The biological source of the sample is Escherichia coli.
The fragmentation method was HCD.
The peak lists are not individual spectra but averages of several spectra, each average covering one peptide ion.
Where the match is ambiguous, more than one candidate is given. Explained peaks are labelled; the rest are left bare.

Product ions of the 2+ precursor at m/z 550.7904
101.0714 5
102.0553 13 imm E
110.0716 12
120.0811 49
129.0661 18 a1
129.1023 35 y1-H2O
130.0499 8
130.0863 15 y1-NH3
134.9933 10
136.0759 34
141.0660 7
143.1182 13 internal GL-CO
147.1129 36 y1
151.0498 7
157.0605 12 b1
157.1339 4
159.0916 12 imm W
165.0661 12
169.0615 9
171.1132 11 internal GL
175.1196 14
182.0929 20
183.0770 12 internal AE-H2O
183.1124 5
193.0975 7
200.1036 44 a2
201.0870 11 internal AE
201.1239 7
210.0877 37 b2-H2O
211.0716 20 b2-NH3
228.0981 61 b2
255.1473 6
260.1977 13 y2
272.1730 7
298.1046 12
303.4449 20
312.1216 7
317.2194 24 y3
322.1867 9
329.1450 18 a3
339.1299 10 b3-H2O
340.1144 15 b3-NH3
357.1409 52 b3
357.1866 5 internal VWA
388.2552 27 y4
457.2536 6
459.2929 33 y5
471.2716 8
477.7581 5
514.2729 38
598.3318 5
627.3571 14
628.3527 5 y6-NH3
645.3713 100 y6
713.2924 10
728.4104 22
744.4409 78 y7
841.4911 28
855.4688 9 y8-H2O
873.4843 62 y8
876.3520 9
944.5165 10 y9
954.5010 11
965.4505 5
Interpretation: [Acetyl]-NAEVWAAGLK [firm]
Chemical formula: C50H77N13O15
Cleavages seen: 9 of 9
From protein: Putative outer membrane porin protein NmpC (nmpC, P21420)
Residues: 237-246
Species: Escherichia coli
Stretches of unproven order: none